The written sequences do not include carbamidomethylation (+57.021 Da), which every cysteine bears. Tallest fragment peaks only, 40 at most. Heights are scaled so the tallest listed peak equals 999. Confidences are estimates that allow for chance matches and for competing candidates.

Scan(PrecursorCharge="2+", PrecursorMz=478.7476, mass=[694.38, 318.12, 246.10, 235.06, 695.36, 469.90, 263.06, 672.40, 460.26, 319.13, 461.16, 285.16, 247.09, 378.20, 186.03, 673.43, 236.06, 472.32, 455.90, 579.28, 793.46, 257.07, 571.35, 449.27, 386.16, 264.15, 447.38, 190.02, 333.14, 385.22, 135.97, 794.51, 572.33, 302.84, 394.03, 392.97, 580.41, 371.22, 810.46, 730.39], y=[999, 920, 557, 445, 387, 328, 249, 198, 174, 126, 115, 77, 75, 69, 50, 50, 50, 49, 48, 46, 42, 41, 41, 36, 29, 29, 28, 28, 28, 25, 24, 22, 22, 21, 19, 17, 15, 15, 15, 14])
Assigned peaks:
mz,ion
235.06,a2
263.06,b2
333.14,y2
378.20,b3
449.27,a4
460.26,b4-NH3
469.90,p-H2O++
579.28,y4
580.41,y4 isotope
694.38,y5
695.36,y5 isotope
793.46,y6
794.51,y6 isotope
810.46,b6
Sequence: YVDVFWK (confidence 0.98)
Elemental formula: C49H65N9O11
Theoretical neutral mass: 955.4804 Da
Share of listed intensity explained: 52%
Bonds covered: 5 of 6
Precursor neutral mass: 955.481 Da
Order not fixed by the main ion series: V4-F5

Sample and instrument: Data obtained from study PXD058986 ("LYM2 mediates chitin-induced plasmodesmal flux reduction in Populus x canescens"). Derived from Populus tremula x Populus alba. Sample details: strain: INRA 717-1B4; material: leaf; extract: chitin bead affinity pull-down, SDS-PAGE gel slice in-gel tryptic digest. Protein digestion was performed with trypsin. The instrument used was LTQ Orbitrap Velos. The fragment scans are low resolution (about ±0.5 m/z).